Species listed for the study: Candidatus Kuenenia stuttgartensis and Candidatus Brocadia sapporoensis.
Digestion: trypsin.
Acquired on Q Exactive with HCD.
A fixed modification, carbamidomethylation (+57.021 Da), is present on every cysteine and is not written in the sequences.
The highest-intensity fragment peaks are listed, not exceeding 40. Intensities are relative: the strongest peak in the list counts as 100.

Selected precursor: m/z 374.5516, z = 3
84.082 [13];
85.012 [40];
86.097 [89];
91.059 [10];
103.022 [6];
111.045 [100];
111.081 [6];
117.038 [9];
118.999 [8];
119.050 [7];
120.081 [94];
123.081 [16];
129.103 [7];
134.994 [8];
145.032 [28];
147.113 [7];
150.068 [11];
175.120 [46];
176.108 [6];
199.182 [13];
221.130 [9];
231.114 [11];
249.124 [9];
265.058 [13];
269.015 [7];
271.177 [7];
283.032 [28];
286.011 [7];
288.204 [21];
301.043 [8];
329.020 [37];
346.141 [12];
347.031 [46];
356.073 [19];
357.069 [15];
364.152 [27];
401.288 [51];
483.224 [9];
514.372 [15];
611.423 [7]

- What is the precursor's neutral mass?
  1120.633 Da, found by subtracting 1.00728 from the m/z and multiplying the difference by 3.

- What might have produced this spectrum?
  1. FTDFPLLIR - 99%

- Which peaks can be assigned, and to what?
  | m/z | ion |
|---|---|
| 86.097 | imm(L/I) |
| 120.081 | imm(F) |
| 175.120 | y1 |
| 221.130 | a2 |
| 231.114 | b2-H2O |
| 249.124 | b2 |
| 271.177 | y2-NH3 |
| 288.204 | y2 |
| 346.141 | b3-H2O |
| 364.152 | b3 |
| 401.288 | y3 |
| 514.372 | y4 |
| 611.423 | y5 |

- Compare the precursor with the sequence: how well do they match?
  The error is +4.4 ppm, given a calculated m/z of 374.5500.